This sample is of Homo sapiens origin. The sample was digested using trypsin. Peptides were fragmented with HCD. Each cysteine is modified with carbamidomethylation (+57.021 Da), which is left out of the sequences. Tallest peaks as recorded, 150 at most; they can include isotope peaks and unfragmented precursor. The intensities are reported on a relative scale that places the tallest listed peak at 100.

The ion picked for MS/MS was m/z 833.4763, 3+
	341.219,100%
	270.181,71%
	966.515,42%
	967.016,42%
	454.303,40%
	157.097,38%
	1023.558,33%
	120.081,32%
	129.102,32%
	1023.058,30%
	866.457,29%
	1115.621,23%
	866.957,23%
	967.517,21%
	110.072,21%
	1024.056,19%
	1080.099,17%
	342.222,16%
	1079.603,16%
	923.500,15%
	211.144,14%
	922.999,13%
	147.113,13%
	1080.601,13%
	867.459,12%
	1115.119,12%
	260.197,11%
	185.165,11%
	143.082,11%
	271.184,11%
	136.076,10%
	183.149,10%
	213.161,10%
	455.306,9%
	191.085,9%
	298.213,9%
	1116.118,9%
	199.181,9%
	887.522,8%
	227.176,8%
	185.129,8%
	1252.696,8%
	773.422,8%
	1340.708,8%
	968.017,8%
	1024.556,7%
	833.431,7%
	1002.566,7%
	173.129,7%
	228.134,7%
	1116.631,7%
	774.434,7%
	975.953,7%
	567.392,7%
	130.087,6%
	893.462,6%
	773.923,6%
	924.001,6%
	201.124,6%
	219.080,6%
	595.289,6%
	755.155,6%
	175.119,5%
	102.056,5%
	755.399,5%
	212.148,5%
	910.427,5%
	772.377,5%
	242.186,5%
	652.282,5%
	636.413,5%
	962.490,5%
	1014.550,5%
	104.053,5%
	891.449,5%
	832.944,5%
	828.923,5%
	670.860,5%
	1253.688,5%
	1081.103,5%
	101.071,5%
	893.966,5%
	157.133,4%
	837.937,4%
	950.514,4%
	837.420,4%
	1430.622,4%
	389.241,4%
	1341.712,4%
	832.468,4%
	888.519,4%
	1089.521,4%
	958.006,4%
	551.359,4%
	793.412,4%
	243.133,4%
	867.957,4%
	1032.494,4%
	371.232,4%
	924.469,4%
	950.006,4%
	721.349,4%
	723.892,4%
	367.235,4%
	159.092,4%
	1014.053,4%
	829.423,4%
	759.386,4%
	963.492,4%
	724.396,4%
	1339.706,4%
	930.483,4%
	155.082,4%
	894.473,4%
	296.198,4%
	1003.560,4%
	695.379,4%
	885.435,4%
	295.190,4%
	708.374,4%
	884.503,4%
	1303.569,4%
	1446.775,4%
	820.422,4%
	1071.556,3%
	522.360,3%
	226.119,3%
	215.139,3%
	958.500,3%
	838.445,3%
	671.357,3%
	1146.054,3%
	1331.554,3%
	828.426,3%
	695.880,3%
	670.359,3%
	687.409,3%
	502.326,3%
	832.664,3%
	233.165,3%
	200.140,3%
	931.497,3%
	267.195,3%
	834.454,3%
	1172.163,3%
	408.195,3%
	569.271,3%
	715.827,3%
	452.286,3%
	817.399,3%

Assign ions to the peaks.
147.113 -> y1, 260.197 -> y2, 389.241 -> y3, 502.326 -> y4, 687.409 -> y6, 887.522 -> y8, 1252.696 -> y11, 695.379 -> y12(2+), 1446.775 -> y13, 723.892 -> y13(2+), 773.422 -> y14(2+), 837.937 -> y15(2+), 866.457 -> y16(2+), 922.999 -> y17(2+), 966.515 -> y18(2+), 1023.058 -> y19(2+), 1079.603 -> y20(2+), 1115.119 -> y21(2+), 157.097 -> b1, 270.181 -> b2, 341.219 -> b3, 454.303 -> b4, 567.392 -> b5, 130.087 -> y1-17, 371.232 -> y3-18, 958.006 -> y18-17(2+), 1014.053 -> y19-18(2+), 636.413 -> b6-18, 129.102 -> a1, 242.186 -> a2, 157.133 -> LA-28 internal, 173.129 -> LS-28 internal, 185.129 -> LA internal, 199.181 -> LL-28 internal, 201.124 -> LS internal, 215.139 -> LE-28 internal, 227.176 -> LL internal, 243.133 -> LE internal, 298.213 -> LAL internal, 101.071 -> imm(Q), 102.056 -> imm(E), 110.072 -> imm(H), 271.184 -> b2 13C, 342.222 -> b3 13C, 455.306 -> b4 13C, 695.880 -> y12(2+) 13C, 724.396 -> y13(2+) 13C, 773.923 -> y14(2+) 13C, 838.445 -> y15(2+) 13C, 866.957 -> y16(2+) 13C, 867.459 -> y16(2+) 13C2, 867.957 -> y16(2+) 13C3, 888.519 -> y8 13C, 923.500 -> y17(2+) 13C, 924.001 -> y17(2+) 13C2, 958.500 -> y18-17(2+) 13C, 967.016 -> y18(2+) 13C, 967.517 -> y18(2+) 13C2, 968.017 -> y18(2+) 13C3, 1014.550 -> y19-18(2+) 13C, 1023.558 -> y19(2+) 13C, 1024.056 -> y19(2+) 13C2, 1024.556 -> y19(2+) 13C3, 1080.099 -> y20(2+) 13C, 1080.601 -> y20(2+) 13C2, 1081.103 -> y20(2+) 13C3, 1115.621 -> y21(2+) 13C, 1116.118 -> y21(2+) 13C2

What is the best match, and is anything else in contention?
[Carbamyl]-LLALLSLGEVGHHIDLSGQLELK - 99%

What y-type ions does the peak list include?
y1, y2, y3, y4, y6, y8, y11, y12, y13, y14, y15, y16, y17, y18, y19, y20 and y21.